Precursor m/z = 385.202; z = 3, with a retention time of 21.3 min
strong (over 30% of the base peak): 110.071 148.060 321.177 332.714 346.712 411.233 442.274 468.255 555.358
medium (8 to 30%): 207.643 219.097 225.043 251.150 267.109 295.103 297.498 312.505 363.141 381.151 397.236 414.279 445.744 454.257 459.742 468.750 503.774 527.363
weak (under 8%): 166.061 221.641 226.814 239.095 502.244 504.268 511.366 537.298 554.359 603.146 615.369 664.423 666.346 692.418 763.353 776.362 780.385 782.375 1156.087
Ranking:
1. (+304.21)-HIHENAE - 0.99
PTMs: a TMTpro tag on the N-terminus
Molecular formula: C43[13C]7H77N13[15N]2O16
Bond coverage: 6 of 6
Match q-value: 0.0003
Observed mass: 1152.584 Da
Ions assigned: 442.274 = b1; 555.358 = b2; 346.712 = b3++; 411.233 = b4++; 468.255 = b5++; 110.071 = imm. H; 148.060 = y1; 414.279 = a1; 527.363 = a2; 381.151 = internal HEN; 267.109 = internal HE; 363.141 = internal HEN-H2O; 251.150 = internal IH; 459.742 = b5-NH3++; 503.774 = b6++; 219.097 = y2; 221.641 = b1++; 692.418 = b3; 664.423 = a3

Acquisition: Protease for the digest: trypsin. Which instrument? Orbitrap Fusion Lumos.